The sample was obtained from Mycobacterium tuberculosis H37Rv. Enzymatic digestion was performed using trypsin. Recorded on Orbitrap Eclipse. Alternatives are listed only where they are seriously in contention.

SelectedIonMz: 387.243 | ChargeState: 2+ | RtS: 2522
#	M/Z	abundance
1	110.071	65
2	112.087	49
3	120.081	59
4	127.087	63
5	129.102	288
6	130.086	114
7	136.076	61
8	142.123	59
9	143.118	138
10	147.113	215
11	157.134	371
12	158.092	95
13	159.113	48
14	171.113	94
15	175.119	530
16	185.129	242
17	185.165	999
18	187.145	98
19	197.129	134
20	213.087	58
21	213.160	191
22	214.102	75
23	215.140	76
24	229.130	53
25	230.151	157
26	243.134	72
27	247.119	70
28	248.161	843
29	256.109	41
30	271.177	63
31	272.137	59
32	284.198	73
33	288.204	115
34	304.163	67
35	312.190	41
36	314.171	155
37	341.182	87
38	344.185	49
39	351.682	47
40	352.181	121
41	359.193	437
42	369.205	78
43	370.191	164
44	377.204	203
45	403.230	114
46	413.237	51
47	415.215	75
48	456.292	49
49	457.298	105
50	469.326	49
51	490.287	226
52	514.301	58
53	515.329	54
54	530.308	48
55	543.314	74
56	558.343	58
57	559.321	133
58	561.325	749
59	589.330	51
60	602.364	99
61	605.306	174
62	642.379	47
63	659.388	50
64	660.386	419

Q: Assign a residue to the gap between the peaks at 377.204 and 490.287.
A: gap=113.083; residue=leucine or isoleucine (L/I); residue mass=113.084

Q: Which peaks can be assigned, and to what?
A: 147.113 y1, 248.161 y2, 377.204 y3, 490.287 y4, 561.325 y5, 213.160 b2, 284.198 b3, 129.102 y1-H2O, 130.086 y1-NH3, 230.151 y2-H2O, 359.193 y3-H2O, 543.314 y5-H2O, 642.379 y6-H2O, 185.165 a2, 143.118 internal-VA-CO, 157.134 internal-AL-CO, 171.113 internal-VA, 185.129 internal-AL, 215.140 internal-LE-CO, 243.134 internal-LE, 314.171 internal-ALE, 344.185 internal-LET, 413.237 internal-VALE

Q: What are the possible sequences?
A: IVALETK
Confidence in the match: 0.99